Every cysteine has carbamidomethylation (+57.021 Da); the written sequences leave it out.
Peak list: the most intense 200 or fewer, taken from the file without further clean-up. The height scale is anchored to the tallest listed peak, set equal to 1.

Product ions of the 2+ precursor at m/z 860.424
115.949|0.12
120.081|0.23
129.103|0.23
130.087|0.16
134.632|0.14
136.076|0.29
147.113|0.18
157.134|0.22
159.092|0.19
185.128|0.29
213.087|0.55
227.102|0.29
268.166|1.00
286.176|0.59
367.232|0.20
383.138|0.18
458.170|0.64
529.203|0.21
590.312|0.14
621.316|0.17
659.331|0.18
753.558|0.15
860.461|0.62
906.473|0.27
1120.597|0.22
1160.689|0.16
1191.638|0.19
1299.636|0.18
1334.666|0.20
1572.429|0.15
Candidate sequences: {"(+26)-ADMGGAATICSAIVSAAK": 0.40}
Observed mass: 1718.833 Da
What each peak is: 129.10 = y1-H2O, 130.09 = y1-NH3, 147.11 = y1, 213.09 = b2, 268.17 = internal ATI-H2O, 286.18 = internal ATI, 383.14 = b4-H2O, 458.17 = b5, 529.20 = b6, 906.47 = y9, 1120.60 = y11, 1191.64 = y12

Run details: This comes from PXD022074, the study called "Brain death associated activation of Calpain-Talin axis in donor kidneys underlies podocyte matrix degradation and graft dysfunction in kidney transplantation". The material is from Homo sapiens. Sample details: run type: fraction series; material: kidney cortex biopsy, pooled; fraction: gel slice 13. Enzymatic digestion was performed using trypsin. Mass spectrometer: Q Exactive HF.